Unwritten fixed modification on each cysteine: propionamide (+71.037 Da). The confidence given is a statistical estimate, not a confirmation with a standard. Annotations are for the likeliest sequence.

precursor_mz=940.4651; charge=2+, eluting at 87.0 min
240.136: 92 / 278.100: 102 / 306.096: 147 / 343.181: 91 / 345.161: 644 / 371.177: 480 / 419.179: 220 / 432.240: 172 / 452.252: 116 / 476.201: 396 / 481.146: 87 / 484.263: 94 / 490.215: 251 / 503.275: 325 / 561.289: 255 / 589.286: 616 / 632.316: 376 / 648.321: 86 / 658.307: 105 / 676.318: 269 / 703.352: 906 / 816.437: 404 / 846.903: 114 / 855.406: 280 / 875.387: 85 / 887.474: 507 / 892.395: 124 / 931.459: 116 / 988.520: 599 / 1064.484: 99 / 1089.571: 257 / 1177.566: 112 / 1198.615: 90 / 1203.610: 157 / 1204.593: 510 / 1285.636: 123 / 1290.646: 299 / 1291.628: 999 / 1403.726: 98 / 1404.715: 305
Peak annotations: 432.240 (y_3+); 503.275 (y_4+); 632.316 (y_5+); 703.352 (y_6+); 816.437 (y_7+); 887.474 (y_8+); 988.520 (y_9+); 1089.571 (y_10+); 1204.593 (y_11+); 1291.628 (y_12+); 1404.715 (y_13+); 855.406 (y_15++); 345.161 (b_3+); 476.201 (b_4+); 589.286 (b_5+); 676.318 (b_6+); 892.395 (b_8+); 1064.484 (b_10+); 1177.566 (b_11+); 846.903 (y_15-NH3++); 658.307 (b_6-H2O+); 561.289 (a_5+); 648.321 (a_6+); 931.459 (precursor-H2O++); 278.100 (int CM-CO); 306.096 (int CM); 419.179 (int CML)
Possible identities:
1. AVCMLSN(deam)TTAIAEAWAR (99%)
Modifications: deamidation on N7; Formula: C80H130N22O26S2; Calculated monoisotopic mass: 1878.8968 Da; Precursor mass error: +10.0 ppm; Bond coverage: 13 of 16; Measured neutral mass: 1878.916 Da; Residues whose order the peaks leave open: A1-V2, W15-R17

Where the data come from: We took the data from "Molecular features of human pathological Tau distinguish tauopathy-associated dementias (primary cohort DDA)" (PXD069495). The sample originates from Homo sapiens. Experimental condition: material: cerebral cortex; clinical group: Alzheimer disease; extract: sarkosyl-insoluble fraction. Protease for the digest: trypsin. Recorded on timsTOF Pro.